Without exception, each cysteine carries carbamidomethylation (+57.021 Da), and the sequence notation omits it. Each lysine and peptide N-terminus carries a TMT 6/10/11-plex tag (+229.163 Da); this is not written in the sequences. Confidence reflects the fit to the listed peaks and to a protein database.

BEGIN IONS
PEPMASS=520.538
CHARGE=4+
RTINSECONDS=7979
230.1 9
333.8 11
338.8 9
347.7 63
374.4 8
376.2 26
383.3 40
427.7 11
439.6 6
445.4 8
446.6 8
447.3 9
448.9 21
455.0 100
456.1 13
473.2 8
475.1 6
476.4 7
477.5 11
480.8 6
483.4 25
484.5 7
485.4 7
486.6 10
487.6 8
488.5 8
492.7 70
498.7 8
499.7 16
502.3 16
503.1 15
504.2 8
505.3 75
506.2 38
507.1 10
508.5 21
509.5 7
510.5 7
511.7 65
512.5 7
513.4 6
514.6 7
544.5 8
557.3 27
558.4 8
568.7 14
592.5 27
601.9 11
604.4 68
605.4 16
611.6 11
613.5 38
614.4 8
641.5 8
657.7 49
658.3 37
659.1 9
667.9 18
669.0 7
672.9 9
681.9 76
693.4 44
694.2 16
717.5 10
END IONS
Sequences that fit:
1. VLDHAMEAEHLVEK, 99%
Modifications: only the fixed ones | Formula: C86[13C]8H153N21[15N]2O27S | Monoisotopic mass: 2078.1236 Da | Bond coverage: 9 of 13 | Taxon: Mus musculus | Measured neutral mass: 2078.123 Da | Order not fixed by the main ion series: V1-D3, E7-E9
Fragment assignments:
455.0: b10+++
681.9: b10++
505.3: y2+
492.7: b11+++ or y6++
604.4: y3+
347.7: b4++
657.7: y9++
693.4: y10++
383.3: b5++
613.5: b9++
592.5: y8++
557.3: b3+
376.2: y1+
448.9: b6++
605.4: y3+ iso1
427.7: y5++
717.5: y4+
558.4: b3+ iso1

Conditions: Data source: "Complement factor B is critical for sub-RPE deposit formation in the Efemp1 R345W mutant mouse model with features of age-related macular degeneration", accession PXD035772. Origin (species): Mus musculus. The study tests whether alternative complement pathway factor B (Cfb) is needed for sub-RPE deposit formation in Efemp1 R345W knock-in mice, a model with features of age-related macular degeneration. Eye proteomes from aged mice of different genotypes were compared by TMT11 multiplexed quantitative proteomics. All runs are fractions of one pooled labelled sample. The enzyme used for digestion was trypsin. Spectra were recorded on Orbitrap Fusion Lumos using CID fragmentation. Expect fragment mass errors of up to 0.5 m/z.